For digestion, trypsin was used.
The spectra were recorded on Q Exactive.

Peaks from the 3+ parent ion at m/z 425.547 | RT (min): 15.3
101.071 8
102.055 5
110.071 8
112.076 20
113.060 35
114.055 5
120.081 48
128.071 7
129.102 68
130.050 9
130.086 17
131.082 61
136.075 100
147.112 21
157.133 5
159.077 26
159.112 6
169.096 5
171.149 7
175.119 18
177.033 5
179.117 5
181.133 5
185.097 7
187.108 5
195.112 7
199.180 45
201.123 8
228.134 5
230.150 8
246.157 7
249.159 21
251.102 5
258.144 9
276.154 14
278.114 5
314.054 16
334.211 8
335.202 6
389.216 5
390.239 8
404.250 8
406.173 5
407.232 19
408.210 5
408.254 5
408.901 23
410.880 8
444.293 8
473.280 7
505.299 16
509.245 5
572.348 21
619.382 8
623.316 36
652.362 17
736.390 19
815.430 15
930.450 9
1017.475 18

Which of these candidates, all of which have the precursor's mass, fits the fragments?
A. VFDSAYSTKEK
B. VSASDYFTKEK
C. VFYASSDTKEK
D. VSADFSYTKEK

Choice B, VSASDYFTKEK.

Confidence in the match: 99%
Interpreted peaks:
- 147.112: y(1)
- 276.154: y(2)
- 404.250: y(3)
- 505.299: y(4)
- 652.362: y(5)
- 815.430: y(6)
- 930.450: y(7)
- 1017.475: y(8)
- 509.245: y(8)^2+
- 187.108: b(2)
- 258.144: b(3)
- 129.102: y(1)-18
- 130.086: y(1)-17
- 169.096: b(2)-18
- 159.112: a(2)
- 230.150: a(3)
- 102.055: immonium E
- 120.081: immonium F
- 136.075: immonium Y